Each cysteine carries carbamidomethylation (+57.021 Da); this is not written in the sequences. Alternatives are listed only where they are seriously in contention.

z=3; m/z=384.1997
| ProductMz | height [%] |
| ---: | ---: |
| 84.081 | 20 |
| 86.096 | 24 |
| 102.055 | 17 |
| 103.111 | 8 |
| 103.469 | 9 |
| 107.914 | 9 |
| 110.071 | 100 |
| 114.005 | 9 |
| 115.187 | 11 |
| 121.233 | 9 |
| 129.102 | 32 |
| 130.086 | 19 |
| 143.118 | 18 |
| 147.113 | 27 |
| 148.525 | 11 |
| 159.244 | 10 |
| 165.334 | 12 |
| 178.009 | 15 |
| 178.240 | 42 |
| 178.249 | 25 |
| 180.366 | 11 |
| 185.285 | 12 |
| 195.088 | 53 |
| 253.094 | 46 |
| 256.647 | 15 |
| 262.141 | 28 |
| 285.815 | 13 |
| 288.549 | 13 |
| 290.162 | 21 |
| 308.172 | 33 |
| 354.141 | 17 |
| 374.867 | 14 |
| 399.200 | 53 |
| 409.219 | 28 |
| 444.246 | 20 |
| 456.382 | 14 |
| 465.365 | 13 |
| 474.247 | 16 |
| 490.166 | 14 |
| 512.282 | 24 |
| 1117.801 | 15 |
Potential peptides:
1. HGITTEIHDK (0.99)
PTMs: none
Elemental formula: C49H79N15O17
Calculated mass: 1149.5778 Da
Bond coverage: 7 of 9
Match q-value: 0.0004
Identified fragments: 84.081 = imm. K-NH3, 86.096 = imm. L/I, 102.055 = imm. E, 110.071 = imm. H, 129.102 = y1-H2O+, 130.086 = y1-NH3+, 147.113 = y1+, 195.088 = b2+, 253.094 = internal HD, 256.647 = y4++, 262.141 = y2+, 290.162 = b3-H2O+, 308.172 = b3+, 399.200 = y3+, 409.219 = b4+, 512.282 = y4+

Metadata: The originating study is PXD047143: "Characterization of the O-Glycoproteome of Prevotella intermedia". The material is from Prevotella intermedia ATCC 25611 = DSM 20706. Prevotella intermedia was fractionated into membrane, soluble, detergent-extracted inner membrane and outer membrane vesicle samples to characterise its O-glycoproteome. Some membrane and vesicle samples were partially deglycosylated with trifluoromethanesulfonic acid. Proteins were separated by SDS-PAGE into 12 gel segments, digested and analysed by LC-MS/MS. Conditions of this sample: strain: ATCC 25611. Proteolytic enzyme: trypsin. Acquisition: HCD on Orbitrap Fusion Lumos.